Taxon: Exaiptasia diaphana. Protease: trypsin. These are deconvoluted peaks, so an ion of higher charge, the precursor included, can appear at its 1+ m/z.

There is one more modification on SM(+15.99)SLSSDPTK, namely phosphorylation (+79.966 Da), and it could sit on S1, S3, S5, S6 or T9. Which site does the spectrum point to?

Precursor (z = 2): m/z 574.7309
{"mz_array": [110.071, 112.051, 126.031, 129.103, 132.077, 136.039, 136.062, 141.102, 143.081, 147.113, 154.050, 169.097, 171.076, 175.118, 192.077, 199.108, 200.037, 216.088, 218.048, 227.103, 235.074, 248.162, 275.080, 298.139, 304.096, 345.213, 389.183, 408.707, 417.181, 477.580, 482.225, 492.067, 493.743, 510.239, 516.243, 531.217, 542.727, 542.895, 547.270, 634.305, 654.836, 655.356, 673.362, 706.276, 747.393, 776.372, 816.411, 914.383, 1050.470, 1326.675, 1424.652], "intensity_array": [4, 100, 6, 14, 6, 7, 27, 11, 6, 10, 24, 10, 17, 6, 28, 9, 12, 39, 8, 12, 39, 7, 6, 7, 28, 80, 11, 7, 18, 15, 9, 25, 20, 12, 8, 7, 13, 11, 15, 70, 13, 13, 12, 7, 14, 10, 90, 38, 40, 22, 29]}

SM(+15.99)S(+79.97)LSSDPTK, modified at S3. The modification must be on S3, not on S1, to fit b2 at 235.074, y9++ at 531.217 and y8 at 914.383. Placement on S3 fits y6 at 634.305 and y7 at 747.393; placement on S5 does not. There is a fit between y5 at 547.270, y6 at 634.305 and y7 at 747.393 and S3, and none between y5 at 547.270, y6 at 634.305 and y7 at 747.393 and S6.

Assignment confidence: 0.99
Identified fragments:
| m/z | ion |
|---|---|
| 147.113 | y1 |
| 248.162 | y2 |
| 345.213 | y3 |
| 547.270 | y5 |
| 634.305 | y6 |
| 747.393 | y7 |
| 914.383 | y8 |
| 531.217 | y9++ |
| 235.074 | b2 |
| 129.103 | y1-H2O |
| 816.411 | y8-H3PO4 |
| 408.707 | y8-H3PO4++ |
| 482.225 | y9-H3PO4++ |
| 171.076 | b2-CH4SO |
| 304.096 | b3-H3PO4 |
| 417.181 | b4-H3PO4 |
| 706.276 | b7-H3PO4 |
| 199.108 | PT internal |